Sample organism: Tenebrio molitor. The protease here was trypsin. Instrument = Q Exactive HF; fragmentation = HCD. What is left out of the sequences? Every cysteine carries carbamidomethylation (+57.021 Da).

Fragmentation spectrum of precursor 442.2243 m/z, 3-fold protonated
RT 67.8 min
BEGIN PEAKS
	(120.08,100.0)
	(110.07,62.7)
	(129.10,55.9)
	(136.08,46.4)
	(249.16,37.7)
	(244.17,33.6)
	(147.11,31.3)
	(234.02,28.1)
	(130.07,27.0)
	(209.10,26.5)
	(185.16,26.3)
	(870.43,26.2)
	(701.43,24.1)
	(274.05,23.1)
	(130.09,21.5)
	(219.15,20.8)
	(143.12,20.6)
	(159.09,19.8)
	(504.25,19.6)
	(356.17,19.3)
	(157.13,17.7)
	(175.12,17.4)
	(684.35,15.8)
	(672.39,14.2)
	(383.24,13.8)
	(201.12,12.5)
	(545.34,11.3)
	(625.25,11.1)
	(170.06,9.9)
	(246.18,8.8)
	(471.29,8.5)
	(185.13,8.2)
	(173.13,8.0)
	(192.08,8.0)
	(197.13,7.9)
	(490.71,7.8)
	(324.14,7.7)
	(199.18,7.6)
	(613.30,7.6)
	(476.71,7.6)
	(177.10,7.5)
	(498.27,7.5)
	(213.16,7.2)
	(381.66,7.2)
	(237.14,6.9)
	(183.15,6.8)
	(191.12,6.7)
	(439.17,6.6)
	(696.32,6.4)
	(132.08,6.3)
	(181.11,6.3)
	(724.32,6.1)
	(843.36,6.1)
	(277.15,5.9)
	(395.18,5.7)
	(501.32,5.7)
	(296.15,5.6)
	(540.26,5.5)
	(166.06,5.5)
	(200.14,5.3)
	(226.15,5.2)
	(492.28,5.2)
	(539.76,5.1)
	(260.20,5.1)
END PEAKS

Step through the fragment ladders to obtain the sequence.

The precursor is at m/z 442.2243, its charge is 3+, and its neutral mass is 1323.651 Da.

Stepping through the y ions from the C-terminus, beginning from water plus a proton (19.018):
y1 147.11: +128.09 = K
y2 246.18: +99.07 = V
y3 383.24: +137.06 = H
y4 498.27: +115.03 = D
y5 684.35: +186.08 = W
y6 870.43: +186.08 = W
From the final y ion to the whole peptide (MH+): 454.23 = unidentified residues

What the steps support is (454.23 Da)WWDHVK; they leave the rest open.

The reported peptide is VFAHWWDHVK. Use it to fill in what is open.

454.23: VFAH, 454.233 by calculation
The peptide's calculated mass is 1323.651 Da.

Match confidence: 0.99
Matched peaks: imm(H) at 110.07, imm(F) at 120.08, y(1)-H2O at 129.10, y(1)-NH3 at 130.09, y(1) at 147.11, imm(W) at 159.09, a(2) at 219.15, y(2) at 246.18, internal FAH at 356.17, y(3) at 383.24, internal AHW at 395.18, internal WDH at 439.17, y(4) at 498.27, y(7)(2+) at 504.25, y(8)(2+) at 539.76, y(8)(2+) 13C at 540.26, y(9)(2+) at 613.30, internal HWWD at 625.25, y(5) at 684.35, y(6) at 870.43